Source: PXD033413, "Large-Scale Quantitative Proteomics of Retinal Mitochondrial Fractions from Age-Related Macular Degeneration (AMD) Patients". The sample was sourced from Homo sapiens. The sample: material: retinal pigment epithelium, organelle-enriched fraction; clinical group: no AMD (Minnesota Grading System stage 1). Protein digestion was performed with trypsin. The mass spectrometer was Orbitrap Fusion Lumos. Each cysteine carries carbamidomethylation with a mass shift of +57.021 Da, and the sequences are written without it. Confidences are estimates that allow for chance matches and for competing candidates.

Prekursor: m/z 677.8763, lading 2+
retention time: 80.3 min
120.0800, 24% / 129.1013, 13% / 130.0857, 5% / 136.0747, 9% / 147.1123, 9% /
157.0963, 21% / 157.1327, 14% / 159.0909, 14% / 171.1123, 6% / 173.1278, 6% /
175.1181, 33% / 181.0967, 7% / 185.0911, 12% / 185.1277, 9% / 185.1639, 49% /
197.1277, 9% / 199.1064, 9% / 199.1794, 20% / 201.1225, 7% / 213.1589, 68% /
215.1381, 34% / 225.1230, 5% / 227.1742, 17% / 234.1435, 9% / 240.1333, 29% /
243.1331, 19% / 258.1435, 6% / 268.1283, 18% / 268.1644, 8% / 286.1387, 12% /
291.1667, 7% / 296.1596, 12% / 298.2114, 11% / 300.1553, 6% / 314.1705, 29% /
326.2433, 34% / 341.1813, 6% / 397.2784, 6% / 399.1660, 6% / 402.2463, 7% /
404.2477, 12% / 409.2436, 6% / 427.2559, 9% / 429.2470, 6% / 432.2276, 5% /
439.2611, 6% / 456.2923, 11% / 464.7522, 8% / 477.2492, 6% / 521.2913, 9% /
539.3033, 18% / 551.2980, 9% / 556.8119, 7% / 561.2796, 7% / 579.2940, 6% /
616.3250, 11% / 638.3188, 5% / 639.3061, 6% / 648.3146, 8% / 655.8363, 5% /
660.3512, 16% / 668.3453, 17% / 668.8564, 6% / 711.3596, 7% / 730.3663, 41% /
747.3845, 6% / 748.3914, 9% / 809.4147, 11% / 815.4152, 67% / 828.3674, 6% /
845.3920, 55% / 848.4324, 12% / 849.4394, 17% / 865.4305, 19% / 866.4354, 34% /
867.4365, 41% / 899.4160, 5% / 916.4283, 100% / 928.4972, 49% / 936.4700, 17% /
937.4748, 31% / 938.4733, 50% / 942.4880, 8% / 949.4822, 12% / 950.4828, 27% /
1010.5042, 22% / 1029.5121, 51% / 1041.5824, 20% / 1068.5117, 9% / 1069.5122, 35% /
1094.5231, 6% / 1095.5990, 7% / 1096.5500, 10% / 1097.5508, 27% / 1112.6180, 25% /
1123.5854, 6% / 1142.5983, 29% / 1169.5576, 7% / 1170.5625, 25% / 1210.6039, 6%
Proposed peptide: ELALLFEHVQR
Probability: 99%
Mass error: -1.8 ppm; Share of listed intensity explained: 24%; Bond coverage: 8 of 10; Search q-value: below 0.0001; From protein: Potassium voltage-gated channel subfamily KQT member 4 (KCNQ4, P56696); Protein positions: 378-388; Observed mass: 1353.738 Da
Explained peaks: 120.0800 -> F immonium | 175.1181 -> y(1)+ | 215.1381 -> a(2)+ | 225.1230 -> b(2)-H2O+ | 243.1331 -> b(2)+ | 296.1596 -> b(3)-H2O+ | 298.2114 -> int(LAL) | 314.1705 -> b(3)+ | 402.2463 -> y(3)+ | 409.2436 -> b(4)-H2O+ | 427.2559 -> b(4)+ | 464.7522 -> y(7)++ | 521.2913 -> y(8)++ | 539.3033 -> y(4)+ | 556.8119 -> y(9)++ | 668.3453 -> y(5)+ | 815.4152 -> y(6)+ | 928.4972 -> y(7)+ | 1041.5824 -> y(8)+ | 1095.5990 -> y(9)-NH3+ | 1112.6180 -> y(9)+